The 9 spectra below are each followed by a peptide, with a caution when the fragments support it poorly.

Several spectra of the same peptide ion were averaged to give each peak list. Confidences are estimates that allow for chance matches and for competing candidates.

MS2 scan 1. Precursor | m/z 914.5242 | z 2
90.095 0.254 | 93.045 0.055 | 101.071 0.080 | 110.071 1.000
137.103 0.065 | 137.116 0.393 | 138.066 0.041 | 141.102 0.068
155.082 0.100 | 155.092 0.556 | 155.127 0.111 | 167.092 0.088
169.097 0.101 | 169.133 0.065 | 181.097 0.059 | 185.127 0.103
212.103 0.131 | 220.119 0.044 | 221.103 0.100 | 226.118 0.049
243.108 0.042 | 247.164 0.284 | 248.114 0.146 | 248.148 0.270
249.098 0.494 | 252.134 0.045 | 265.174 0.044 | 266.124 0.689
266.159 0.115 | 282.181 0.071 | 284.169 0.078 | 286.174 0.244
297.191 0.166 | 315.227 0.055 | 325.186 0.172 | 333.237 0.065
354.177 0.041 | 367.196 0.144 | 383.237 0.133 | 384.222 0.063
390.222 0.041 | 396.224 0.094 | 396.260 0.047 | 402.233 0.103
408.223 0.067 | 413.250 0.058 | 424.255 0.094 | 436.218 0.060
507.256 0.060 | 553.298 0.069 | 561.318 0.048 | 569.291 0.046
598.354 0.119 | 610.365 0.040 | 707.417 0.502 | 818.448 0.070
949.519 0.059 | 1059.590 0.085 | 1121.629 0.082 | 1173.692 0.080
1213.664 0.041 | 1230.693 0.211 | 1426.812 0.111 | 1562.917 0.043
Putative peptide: HQK[Label:13C(6)15N(2)]PVPALNQPGGIVEK[Label:13C(6)15N(2)] - 99%
Matched intensity: 66%
Matched peaks: 110.071 Imm-H | 266.124 b2+ | 707.417 y7+ | 249.098 b2-NH3+ | 137.116 y1-H2O+ | 1230.693 y12+ | 325.186 int. PGGI | 248.114 b2-H2O+ | 383.237 y3+ | 212.103 int. PGG | 598.354 b5+ | 266.159 y2-H2O+ | 155.127 y1+ | 1426.812 y14+ | 402.233 b3+ | 185.127 int. AL | 169.097 int. PA | 155.082 int. PG | 396.224 int. PALN | 424.255 int. PGGIV | 1121.629 b10+ | 101.071 Imm-Q | 284.169 y2+ | 282.181 int. PAL | 818.448 y8-NH3+ | 553.298 int. PGGIVE | 141.102 int. PA-CO | 333.237 int. K[Label:13C(6)15N(2)]PV | 384.222 b3-H2O+ | 949.519 y9+ | 226.118 int. QP | 561.318 b10++ | 265.174 int. QK[Label:13C(6)15N(2)] | 1562.917 y15+ | 243.108 int. NQ | 1213.664 y12-NH3+ | 610.365 y6+

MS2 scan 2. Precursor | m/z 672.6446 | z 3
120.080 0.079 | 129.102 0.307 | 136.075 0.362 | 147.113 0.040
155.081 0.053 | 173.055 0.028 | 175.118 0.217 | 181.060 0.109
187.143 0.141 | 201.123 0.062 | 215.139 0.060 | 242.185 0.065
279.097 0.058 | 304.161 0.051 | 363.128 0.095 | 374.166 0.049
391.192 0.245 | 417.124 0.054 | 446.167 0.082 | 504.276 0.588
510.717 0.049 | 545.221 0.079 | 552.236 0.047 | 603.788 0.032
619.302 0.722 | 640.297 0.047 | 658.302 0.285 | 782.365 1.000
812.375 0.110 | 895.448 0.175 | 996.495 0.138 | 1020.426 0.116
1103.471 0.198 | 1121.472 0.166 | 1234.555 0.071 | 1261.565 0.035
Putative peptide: LKDGEDPGY[Nitro]TLYDLSER - 99%
Matched intensity: 85%
Matched peaks: 782.365 y6+ | 619.302 y5+ | 504.276 y4+ | 136.075 Imm-Y | 658.302 b6+ | 391.192 y3+ | 175.118 y1+ | 895.448 y7+ | 1121.472 b10+ | 187.143 int. TL-CO | 996.495 y8+ | 1020.426 b9+ | 812.375 b8+ | 363.128 int. PGY[Nitro] | 1234.555 b11+ | 242.185 b2+ | 201.123 int. LS | 215.139 int. TL | 279.097 int. YD | 417.124 int. DGED | 155.081 int. PG | 304.161 y2+ | 374.166 y3-NH3+ | 510.717 b9++ | 552.236 b10-H2O++ | 640.297 b6-H2O+ | 1261.565 y10+ | 173.055 int. DG

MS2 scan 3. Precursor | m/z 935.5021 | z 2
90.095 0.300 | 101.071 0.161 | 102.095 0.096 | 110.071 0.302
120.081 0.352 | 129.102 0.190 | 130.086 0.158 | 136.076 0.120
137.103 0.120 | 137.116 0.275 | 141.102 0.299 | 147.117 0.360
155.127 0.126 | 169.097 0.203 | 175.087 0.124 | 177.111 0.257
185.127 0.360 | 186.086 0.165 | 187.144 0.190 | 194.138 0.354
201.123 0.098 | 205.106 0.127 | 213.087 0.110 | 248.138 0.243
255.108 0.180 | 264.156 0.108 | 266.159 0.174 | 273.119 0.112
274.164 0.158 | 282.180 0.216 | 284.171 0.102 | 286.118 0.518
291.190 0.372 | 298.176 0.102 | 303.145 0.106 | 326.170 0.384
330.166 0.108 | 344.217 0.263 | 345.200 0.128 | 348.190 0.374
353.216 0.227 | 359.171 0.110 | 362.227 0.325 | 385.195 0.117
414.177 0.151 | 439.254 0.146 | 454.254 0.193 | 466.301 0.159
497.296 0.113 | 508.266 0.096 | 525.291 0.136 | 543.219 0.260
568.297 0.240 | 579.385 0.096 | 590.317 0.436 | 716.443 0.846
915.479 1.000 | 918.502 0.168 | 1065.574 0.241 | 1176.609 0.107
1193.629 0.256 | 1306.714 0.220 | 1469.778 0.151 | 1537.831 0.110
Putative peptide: APK[Carbamidomethyl]YIQFSDHIIAPR[Carbamidomethyl] - 40%; APKYIQFSDH[Carbamidomethyl]IIAPR[Carbamidomethyl] - 15%; QMLGRTPGNIAAIRPM[Oxidation]K - 5%; other - 40%
Matched peaks, taking the likeliest candidate: 120.081 Imm-F | 110.071 Imm-H | 141.102 a2+ | 169.097 b2+ | 101.071 Imm-Q | 136.076 Imm-Y

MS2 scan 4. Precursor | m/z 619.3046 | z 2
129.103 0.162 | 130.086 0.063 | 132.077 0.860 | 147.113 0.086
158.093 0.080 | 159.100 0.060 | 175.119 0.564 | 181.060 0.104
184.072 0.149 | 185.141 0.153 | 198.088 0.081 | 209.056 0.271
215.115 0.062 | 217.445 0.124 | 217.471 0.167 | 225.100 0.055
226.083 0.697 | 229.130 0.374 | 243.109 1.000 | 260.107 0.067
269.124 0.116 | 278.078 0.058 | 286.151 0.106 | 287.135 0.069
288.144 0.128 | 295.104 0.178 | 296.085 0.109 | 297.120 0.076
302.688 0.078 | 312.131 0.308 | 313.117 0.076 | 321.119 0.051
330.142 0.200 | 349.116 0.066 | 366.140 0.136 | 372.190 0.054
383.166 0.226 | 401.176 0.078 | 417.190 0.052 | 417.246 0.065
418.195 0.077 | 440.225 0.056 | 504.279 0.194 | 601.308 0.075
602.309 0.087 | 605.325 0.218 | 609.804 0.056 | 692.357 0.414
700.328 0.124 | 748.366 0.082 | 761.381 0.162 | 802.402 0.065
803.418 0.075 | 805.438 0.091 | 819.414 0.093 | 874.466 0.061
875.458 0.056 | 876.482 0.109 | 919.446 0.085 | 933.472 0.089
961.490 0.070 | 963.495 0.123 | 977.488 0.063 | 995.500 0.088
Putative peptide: NQSAL[Dioxidation]STSIER - 99%
Matched intensity: 46%
Matched peaks: 243.109 b2+ | 226.083 b2-NH3+ | 175.119 y1+ | 692.357 y6+ | 312.131 b3-H2O+ | 383.166 b4-H2O+ | 605.325 y5+ | 330.142 b3+ | 504.279 y4+ | 286.151 y2-H2O+ | 819.414 y7-H2O+ | 995.500 y9+ | 158.093 y1-NH3+ | 401.176 b4+ | 313.117 b3-NH3+ | 287.135 y2-NH3+ | 417.246 y3+ | 977.488 y9-H2O+ | 215.115 a2+ | 225.100 b2-H2O+

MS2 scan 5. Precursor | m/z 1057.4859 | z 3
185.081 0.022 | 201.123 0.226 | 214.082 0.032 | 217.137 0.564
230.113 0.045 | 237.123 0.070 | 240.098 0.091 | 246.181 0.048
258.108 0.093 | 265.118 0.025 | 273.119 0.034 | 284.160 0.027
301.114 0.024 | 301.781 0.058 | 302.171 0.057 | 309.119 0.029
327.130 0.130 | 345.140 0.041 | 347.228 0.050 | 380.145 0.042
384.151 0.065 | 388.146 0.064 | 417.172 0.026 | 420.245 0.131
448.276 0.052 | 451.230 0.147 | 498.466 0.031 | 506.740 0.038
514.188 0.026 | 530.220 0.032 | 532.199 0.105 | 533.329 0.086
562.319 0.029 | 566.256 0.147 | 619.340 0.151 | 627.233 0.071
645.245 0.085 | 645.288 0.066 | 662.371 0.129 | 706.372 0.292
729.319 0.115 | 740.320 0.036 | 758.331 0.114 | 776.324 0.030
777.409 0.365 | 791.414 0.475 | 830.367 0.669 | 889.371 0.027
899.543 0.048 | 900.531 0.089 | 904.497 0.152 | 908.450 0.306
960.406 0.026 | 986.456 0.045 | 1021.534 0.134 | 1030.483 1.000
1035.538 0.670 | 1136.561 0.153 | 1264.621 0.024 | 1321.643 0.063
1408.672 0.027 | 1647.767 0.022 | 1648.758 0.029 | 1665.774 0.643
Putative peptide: AVLM[Oxidation]MFFPQLAMAAGS[Phospho]SGQDLMASGNTTVK - 60%; AVLM[Oxidation]MFFPQLAMAAGSS[Phospho]GQDLMASGNTTVK - 10%; AVLMM[Oxidation]FFPQLAMAAGSS[Phospho]GQDLMASGNTTVK - 10%; AVLMMFFPQLAM[Oxidation]AAGSS[Phospho]GQDLMASGNTTVK - 10%
The doubt is over which residue is modified.
Matched peaks, taking the likeliest candidate: 777.409 y8+ | 908.450 y9+ | 706.372 y7+ | 1136.561 y11+ | 619.340 y6+ | 1021.534 y10+ | 1321.643 y13+ | 448.276 y4+ | 347.228 y3+ | 246.181 y2+ | 562.319 y5+ | 1408.672 y14+ | 1264.621 y12+

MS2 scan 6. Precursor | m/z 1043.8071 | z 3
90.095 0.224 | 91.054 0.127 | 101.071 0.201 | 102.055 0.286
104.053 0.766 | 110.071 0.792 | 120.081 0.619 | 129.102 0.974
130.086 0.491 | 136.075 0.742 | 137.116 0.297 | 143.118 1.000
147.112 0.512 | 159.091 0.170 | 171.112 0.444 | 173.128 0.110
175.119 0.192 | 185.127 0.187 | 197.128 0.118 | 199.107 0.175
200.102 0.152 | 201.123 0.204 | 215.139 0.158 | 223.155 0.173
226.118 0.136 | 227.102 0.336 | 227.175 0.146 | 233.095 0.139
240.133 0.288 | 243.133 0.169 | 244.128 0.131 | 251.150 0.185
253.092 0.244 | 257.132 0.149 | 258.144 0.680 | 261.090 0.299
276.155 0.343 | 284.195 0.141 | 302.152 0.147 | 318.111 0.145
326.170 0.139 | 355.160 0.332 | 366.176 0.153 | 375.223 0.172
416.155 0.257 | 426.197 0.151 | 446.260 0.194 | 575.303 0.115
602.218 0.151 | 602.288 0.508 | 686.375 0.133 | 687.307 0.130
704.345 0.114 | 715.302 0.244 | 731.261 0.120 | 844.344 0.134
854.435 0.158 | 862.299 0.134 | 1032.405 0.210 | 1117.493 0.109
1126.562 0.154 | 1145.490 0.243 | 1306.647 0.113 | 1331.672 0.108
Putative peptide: GIMEGEYDHLPEQAFY[Acetyl]M[Oxidation]VGSIEEAVEK - 90%
Matched intensity: 75%
Matched peaks: 143.118 a2+ | 129.102 y1-H2O+ | 110.071 Imm-H | 104.053 Imm-M | 136.075 Imm-Y | 258.144 y2-H2O+ | 120.081 Imm-F | 147.112 y1+ | 130.086 y1-NH3+ | 171.112 b2+ | 276.155 y2+ | 227.102 int. PE | 355.160 int. PEQ | 261.090 int. ME | 102.055 Imm-E | 416.155 int. YDH | 253.092 int. DH | 1145.490 b10+ | 1032.405 b9+ | 201.123 int. SI | 101.071 Imm-Q | 446.260 y4+ | 251.150 int. HL | 199.107 int. PE-CO | 223.155 int. HL-CO | 375.223 y3+ | 243.133 int. IE | 215.139 int. IE-CO | 366.176 int. DHL | 200.102 int. QA | 426.197 int. PEQA | 302.152 b3+ | 318.111 int. MEG | 233.095 int. ME-CO | 226.118 int. VGS-H2O | 244.128 int. VGS | 575.303 y5+ | 704.345 y6+ | 173.128 int. SI-CO | 1117.493 a10+

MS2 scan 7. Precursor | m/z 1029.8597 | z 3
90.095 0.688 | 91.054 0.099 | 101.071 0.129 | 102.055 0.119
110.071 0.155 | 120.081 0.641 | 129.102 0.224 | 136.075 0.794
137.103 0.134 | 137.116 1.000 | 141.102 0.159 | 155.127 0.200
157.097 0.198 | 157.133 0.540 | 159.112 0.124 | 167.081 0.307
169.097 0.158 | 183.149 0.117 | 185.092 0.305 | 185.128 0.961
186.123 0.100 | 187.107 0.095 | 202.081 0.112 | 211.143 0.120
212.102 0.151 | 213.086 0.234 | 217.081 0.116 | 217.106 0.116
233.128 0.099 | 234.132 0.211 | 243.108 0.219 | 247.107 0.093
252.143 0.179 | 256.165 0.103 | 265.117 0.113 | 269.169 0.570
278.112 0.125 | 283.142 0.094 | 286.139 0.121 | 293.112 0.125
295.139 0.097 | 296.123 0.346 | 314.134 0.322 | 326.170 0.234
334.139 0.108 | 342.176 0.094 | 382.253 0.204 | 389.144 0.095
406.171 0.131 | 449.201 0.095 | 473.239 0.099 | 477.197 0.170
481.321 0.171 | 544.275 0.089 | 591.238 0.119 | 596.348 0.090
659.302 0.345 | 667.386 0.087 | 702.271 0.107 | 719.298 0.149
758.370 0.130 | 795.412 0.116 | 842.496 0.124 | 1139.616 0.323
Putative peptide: LAAPSEYNQVEYFSNVK[Label:13C(6)15N(2)]PDLFADVINK[Label:13C(6)15N(2)] - 90%
Matched intensity: 60%
Matched peaks: 137.116 y1-H2O+ | 185.128 b2+ | 136.075 Imm-Y | 120.081 Imm-F | 269.169 y2+ | 157.133 a2+ | 296.123 int. PSE-H2O | 659.302 int. PDLFAD | 1139.616 y10+ | 314.134 int. PSE | 326.170 int. PDL | 382.253 y3+ | 155.127 y1+ | 252.143 y2-NH3+ | 481.321 y4+ | 477.197 int. PSEY | 719.298 int. PSEYNQ | 406.171 int. YNQ | 101.071 Imm-Q | 286.139 int. ADV | 591.238 int. PSEYN | 102.055 Imm-E | 334.139 int. FAD | 256.165 b3+ | 473.239 int. PDLF | 342.176 int. NQV | 596.348 y5+ | 544.275 int. PDLFA | 667.386 y6+

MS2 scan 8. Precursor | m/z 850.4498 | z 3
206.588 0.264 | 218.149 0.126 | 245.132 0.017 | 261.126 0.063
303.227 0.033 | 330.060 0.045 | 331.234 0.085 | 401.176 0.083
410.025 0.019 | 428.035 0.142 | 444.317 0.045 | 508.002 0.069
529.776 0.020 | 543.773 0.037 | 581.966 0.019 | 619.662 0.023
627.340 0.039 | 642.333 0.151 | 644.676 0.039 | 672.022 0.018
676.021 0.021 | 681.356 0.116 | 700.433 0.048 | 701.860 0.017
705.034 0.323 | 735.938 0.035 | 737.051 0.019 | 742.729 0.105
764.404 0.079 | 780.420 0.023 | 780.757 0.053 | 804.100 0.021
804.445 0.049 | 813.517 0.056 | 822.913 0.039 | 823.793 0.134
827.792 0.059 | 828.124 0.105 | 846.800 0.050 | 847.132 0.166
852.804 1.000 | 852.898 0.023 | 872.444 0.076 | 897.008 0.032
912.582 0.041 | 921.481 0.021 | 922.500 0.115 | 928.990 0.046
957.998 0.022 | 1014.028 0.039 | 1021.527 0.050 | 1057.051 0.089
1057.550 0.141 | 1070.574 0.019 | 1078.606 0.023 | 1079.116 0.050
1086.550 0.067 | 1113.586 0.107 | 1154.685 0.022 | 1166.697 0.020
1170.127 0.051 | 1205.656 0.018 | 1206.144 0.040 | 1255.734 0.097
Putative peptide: REDLLH[Phospho]GGAHKTNQVLGQALLAK - 90%
Matched intensity: 13%
Matched peaks: 218.149 y2+ | 1255.734 y12+ | 331.234 y3+ | 401.176 b3+ | 813.517 y8+ | 700.433 y7+ | 444.317 y4+ | 912.582 y9+ | 627.340 b5+ | 1154.685 y11+

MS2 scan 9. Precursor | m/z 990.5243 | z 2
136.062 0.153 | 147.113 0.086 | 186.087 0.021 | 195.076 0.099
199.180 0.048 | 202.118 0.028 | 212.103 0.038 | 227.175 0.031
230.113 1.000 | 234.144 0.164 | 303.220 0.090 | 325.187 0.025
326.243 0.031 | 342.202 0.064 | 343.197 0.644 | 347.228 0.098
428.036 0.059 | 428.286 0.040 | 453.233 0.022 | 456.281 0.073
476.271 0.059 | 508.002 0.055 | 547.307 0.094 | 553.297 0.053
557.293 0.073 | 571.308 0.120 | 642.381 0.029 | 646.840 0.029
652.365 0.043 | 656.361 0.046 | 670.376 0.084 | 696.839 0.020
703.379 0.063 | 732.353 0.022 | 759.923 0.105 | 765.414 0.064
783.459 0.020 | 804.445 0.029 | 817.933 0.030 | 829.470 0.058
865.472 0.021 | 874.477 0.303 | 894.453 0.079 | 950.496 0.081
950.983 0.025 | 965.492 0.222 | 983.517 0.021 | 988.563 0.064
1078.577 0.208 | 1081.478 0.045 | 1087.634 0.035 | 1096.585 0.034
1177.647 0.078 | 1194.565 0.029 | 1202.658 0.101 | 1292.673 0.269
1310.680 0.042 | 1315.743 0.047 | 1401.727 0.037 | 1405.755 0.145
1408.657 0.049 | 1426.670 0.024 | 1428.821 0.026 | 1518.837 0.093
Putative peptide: NKT[Phospho]QLIDVIAEKAELSK - 90%
Matched intensity: 13%
Matched peaks: 234.144 y2+ | 1202.658 y11+ | 347.228 y3+ | 547.307 y5+ | 147.113 y1+ | 988.563 y9+ | 476.271 y4+ | 1315.743 y12+ | 1087.634 y10+ | 804.445 y7+ | 1428.821 y13+

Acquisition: Sample species: Escherichia coli. The fragmentation method was HCD.